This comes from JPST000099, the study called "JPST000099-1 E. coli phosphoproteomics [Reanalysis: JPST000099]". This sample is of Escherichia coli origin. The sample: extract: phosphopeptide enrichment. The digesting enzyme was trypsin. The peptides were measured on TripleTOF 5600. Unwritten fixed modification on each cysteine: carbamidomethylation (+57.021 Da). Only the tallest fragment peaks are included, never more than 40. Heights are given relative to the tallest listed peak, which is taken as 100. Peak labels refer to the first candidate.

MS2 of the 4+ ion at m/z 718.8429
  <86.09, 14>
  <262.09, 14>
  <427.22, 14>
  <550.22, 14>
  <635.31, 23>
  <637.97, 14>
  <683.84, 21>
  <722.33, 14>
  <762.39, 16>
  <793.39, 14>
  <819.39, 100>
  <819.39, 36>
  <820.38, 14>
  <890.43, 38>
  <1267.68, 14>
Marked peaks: y(7)+ at 635.31, y(8)+ +S at 722.33, y(9)+ +P at 819.39, y(10)+ +A at 890.43, PTVE internal at 427.22, Imm-L/I at 86.09
Proposed sequence: GNPTVEAEVHLEGGFVGM(+15.99)AAAPSGASTGSR
Reliability: uncertain